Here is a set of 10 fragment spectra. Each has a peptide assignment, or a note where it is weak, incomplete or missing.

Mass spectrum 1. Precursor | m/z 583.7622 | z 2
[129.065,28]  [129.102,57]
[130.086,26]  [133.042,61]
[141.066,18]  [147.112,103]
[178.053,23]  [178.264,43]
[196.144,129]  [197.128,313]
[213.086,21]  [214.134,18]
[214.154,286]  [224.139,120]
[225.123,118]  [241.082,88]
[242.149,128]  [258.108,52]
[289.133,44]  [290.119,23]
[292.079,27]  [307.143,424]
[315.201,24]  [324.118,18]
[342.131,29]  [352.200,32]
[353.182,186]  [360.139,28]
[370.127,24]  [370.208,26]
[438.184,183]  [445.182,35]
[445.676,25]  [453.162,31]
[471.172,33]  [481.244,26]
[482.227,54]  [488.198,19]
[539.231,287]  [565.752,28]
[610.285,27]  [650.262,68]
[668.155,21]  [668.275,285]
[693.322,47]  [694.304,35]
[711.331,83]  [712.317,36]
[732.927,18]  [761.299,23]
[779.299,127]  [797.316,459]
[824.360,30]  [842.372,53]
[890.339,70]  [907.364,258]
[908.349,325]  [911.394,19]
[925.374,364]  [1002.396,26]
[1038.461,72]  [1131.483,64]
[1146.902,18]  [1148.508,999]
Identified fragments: 129.102 y1-H2O | 130.086 y1-NH3 | 133.042 immonium C(cam) | 147.112 y1 | 214.154 a2 | 224.139 b2-H2O | 225.123 b2-NH3 | 242.149 b2 | 258.108 QE internal | 289.133 y2-H2O | 290.119 y2-NH3 | 292.079 MC[Carbamidomethyl] internal | 307.143 y2 | 342.131 EET-H2O internal | 352.200 b3-H2O | 353.182 b3-NH3 | 360.139 EET internal | 370.208 b3 | 438.184 y3 | 481.244 b4-H2O | 482.227 b4-NH3 | 488.198 QEET internal | 539.231 y4 | 610.285 b5-H2O | 650.262 y5-H2O | 668.275 y5 | 711.331 b6-H2O | 712.317 b6-NH3 | 779.299 y6-H2O | 797.316 y6 | 842.372 b7-H2O | 907.364 y7-H2O | 908.349 y7-NH3 | 925.374 y7 | 1002.396 b8-H2O | 1038.461 y8
Top candidate: QLQEETMC[Carbamidomethyl]K, probability 99%
Chemical formula: C46H79N13O18S2; Explained intensity: 67%; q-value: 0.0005; Precursor neutral mass: 1165.510 Da; Order taken from the database: none

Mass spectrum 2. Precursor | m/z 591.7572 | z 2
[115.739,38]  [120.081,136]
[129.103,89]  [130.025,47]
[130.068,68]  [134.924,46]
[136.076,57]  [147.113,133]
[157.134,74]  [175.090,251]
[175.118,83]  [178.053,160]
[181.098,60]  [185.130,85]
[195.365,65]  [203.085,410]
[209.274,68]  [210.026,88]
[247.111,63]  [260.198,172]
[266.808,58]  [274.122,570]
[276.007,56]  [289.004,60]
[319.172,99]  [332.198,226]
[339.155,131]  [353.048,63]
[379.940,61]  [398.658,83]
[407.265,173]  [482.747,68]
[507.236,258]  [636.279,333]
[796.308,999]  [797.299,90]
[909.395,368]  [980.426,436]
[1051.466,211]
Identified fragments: 157.134 AL-CO internal | 175.090 a2 | 175.118 y1 | 185.130 AL internal | 203.085 b2 | 274.122 b3 | 319.172 y3 | 398.658 y7^2 | 507.236 y5 | 636.279 y6 | 796.308 y7 | 909.395 y8 | 980.426 y9 | 1051.466 y10
Top candidate: MAALC[Carbamidomethyl]EGMSGR, probability 99%
Chemical formula: C45H79N15O16S3; Explained intensity: 65%; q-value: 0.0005; Precursor neutral mass: 1181.500 Da; Order taken from the database: G7-M8, S9-G10

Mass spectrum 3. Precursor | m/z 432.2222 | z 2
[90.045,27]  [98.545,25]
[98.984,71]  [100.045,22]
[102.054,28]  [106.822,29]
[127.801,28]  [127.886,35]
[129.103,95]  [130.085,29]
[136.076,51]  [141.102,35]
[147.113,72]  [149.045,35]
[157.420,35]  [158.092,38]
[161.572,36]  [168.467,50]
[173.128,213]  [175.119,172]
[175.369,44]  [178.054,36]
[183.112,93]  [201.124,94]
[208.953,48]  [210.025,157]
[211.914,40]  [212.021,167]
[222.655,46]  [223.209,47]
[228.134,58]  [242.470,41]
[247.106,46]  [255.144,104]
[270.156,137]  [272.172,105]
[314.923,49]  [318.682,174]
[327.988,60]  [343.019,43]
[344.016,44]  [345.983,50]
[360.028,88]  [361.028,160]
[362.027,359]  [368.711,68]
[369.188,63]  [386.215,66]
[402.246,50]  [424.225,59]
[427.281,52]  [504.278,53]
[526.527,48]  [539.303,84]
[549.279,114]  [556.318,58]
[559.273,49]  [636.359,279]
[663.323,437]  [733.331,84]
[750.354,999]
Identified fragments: 136.076 immonium Y | 158.092 y1-NH3 | 173.128 a2 | 175.119 y1 | 183.112 b2-H2O | 201.124 b2 | 255.144 y2-NH3 | 272.172 y2 | 369.188 y3-NH3 | 386.215 y3 | 549.279 y4 | 663.323 y5 | 733.331 y6-NH3 | 750.354 y6
Top candidate: ISNYNPR, probability 95%
Chemical formula: C37H58N12O12; Explained intensity: 44%; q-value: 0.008; Precursor neutral mass: 862.430 Da; Order taken from the database: none

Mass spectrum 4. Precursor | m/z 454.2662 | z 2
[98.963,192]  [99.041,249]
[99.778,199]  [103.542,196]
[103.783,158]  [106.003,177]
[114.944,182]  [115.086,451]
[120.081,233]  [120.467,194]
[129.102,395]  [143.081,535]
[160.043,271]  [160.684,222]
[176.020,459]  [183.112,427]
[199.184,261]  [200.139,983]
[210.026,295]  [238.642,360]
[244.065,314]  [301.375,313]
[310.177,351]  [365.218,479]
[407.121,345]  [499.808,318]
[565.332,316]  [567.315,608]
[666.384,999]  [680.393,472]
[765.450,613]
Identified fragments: 115.086 a2 | 120.081 immonium F | 129.102 y1-H2O | 143.081 b2 | 200.139 y2-H2O | 365.218 y3 | 565.332 y5 | 666.384 y6 | 765.450 y7
Top candidate: AAVTSLFAK, probability 85%; another sequence or form, probability 15%
Chemical formula: C42H70N10O12; Explained intensity: 43%; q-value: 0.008; Precursor neutral mass: 906.518 Da; Order taken from the database: S5-L6, F7-K9

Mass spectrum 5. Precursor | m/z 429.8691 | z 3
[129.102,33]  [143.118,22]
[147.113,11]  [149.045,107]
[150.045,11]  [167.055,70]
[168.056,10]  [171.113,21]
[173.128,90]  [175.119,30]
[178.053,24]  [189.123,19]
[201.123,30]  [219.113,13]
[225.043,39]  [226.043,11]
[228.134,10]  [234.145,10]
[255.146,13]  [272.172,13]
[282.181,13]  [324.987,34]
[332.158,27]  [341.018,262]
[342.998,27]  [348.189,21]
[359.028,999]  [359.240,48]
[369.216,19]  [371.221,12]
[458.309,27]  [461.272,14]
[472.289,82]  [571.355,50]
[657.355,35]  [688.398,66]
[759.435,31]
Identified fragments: none
Top candidate: no peptide assigned
Precursor neutral mass: 1286.585 Da

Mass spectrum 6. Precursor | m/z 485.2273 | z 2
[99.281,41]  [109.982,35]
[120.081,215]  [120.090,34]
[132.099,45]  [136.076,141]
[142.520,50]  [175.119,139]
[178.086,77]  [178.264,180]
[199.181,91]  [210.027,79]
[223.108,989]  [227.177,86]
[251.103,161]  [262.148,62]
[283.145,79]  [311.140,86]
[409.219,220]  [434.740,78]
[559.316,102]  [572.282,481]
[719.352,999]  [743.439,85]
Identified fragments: 120.081 immonium F | 136.076 immonium Y | 175.119 y1 | 223.108 a2 | 251.103 b2 | 262.148 y2 | 283.145 YF-CO internal | 311.140 YF internal | 409.219 y3 | 572.282 y4 | 719.352 y5
Top candidate: SYFYFSR, probability 90%
Chemical formula: C48H60N10O12; Explained intensity: 78%; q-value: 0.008; Precursor neutral mass: 968.440 Da; Order taken from the database: S1-Y2

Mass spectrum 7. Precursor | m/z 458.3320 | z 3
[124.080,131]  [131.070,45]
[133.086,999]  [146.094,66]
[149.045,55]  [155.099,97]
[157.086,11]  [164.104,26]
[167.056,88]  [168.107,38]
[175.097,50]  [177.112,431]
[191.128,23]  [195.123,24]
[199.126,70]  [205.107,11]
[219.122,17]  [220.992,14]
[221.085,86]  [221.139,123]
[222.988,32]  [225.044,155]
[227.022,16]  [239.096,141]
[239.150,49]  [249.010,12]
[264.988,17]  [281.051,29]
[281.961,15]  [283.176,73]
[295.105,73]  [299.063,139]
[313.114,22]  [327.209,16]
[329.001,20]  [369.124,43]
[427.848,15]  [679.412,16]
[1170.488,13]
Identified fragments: none
Top candidate: no confident match
Precursor neutral mass: 1371.974 Da

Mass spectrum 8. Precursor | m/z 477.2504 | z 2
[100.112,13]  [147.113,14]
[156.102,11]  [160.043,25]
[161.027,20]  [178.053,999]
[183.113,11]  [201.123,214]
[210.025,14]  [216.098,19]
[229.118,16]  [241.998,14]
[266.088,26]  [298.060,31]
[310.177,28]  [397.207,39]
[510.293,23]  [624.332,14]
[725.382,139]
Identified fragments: 147.113 y1 | 201.123 a2 | 229.118 b2 | 310.177 y2 | 397.207 y3 | 510.293 y4 | 624.332 y5 | 725.382 y6
Top candidate: DITNLSYK, probability 98%
Chemical formula: C42H68N10O15; Explained intensity: 29%; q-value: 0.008; Precursor neutral mass: 952.486 Da; Order taken from the database: D1-I2

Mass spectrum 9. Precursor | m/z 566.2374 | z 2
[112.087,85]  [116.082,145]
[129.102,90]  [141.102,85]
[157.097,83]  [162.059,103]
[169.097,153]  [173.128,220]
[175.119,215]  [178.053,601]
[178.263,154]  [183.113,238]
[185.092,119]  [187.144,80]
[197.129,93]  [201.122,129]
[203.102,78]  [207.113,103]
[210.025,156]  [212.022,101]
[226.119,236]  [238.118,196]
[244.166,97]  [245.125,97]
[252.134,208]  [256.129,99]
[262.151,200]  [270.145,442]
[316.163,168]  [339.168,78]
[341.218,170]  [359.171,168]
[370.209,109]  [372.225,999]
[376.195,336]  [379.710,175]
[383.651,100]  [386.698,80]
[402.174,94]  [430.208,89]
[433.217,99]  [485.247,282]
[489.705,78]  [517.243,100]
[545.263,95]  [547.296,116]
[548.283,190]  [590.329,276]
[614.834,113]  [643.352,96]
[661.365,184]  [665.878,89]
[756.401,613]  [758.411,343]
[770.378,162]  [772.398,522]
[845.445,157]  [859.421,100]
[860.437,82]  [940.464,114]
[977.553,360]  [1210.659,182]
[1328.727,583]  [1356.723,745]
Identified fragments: none
Top candidate: no peptide assigned
Precursor neutral mass: 1130.460 Da

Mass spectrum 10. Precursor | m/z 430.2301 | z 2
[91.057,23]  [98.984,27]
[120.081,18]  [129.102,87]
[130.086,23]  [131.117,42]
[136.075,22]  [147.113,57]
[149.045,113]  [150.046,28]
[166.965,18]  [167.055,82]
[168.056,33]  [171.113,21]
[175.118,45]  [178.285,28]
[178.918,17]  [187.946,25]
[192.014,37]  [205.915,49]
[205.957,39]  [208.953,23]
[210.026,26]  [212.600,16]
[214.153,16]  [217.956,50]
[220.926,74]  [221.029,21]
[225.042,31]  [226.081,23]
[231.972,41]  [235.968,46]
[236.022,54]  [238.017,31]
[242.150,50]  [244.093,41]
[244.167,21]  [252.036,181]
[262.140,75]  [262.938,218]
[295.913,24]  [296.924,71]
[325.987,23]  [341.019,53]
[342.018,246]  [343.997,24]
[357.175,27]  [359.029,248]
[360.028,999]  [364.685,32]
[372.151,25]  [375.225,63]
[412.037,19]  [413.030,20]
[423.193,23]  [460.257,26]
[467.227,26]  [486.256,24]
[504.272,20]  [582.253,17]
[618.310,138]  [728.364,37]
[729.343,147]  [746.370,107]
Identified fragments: 129.102 y1-H2O | 130.086 y1-NH3 | 147.113 y1 | 214.153 a2 | 242.150 b2 | 262.140 y2 | 364.685 y6-H2O^2 | 375.225 y3 | 467.227 b4-H2O | 486.256 y4-H2O | 504.272 y4 | 618.310 y5 | 728.364 y6-H2O | 729.343 y6-NH3 | 746.370 y6
Top candidate: IQNELDK, probability 95%
Chemical formula: C36H62N10O14; Explained intensity: 21%; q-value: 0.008; Precursor neutral mass: 858.446 Da; Order taken from the database: none

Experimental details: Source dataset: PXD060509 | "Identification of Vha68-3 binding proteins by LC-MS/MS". Taxonomy: Drosophila melanogaster. The study identifies proteins that bind Vha68-3 in Drosophila S2 cells. HA-tagged Vha68-3 was expressed and immunoprecipitated with anti-HA beads, and bound proteins were identified by label-free LC-MS/MS and compared with a control immunoprecipitation. The enzyme used for digestion was trypsin. The mass spectrometer used for acquisition was Orbitrap Fusion Lumos. Charge deconvolution was applied to those fragments whose charge was readable.